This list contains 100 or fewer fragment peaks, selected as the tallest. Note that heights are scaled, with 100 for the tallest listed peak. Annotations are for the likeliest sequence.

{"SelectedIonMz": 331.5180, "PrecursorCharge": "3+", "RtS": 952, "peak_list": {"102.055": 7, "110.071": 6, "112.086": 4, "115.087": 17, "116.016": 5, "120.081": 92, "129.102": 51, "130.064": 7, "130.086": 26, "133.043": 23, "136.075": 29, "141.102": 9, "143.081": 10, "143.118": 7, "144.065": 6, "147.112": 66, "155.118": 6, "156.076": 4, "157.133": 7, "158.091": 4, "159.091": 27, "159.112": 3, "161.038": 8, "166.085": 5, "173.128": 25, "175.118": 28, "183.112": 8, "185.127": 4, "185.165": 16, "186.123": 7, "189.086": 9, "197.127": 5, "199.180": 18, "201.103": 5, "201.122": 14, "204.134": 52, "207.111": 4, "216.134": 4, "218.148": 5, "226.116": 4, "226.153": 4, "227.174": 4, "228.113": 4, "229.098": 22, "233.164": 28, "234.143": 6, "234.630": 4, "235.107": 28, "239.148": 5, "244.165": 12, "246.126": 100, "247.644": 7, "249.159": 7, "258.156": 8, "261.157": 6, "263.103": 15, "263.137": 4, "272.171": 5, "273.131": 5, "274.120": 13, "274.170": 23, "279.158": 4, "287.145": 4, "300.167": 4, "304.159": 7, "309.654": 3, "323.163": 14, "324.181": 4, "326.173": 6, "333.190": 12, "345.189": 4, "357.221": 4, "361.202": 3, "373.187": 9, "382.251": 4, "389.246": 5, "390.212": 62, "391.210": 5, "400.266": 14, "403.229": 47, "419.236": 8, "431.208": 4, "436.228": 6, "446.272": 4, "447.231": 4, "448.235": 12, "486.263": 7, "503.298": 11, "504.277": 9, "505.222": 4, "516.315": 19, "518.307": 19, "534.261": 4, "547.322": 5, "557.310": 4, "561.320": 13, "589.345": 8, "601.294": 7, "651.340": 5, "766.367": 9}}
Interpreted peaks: 120.081 imm. F, 129.102 y1-H2O, 130.086 y1-NH3, 147.112 y1, 199.180 a2, 227.174 b2, 326.173 y5++, 389.246 y3, 486.263 y4-H2O, 504.277 y4, 651.340 y5, 766.367 y6
Top hit: LIDFDNKK [0.99]
Modifications: none; Elemental formula: C45H73N11O14; Precursor mass error: -1.7 ppm; Intensity explained: 22%; Order taken from the database: N6-K7

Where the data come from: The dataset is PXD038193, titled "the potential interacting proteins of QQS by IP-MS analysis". The sample was taken from Arabidopsis thaliana. Conditions of this sample: material: anthers; time: flower stage 12-15; genotype: QQS overexpression (35S:QQS-GFP); extract: anti-GFP immunoprecipitation. Digestion protease: trypsin. MS instrument: LTQ | fragmentation: HCD.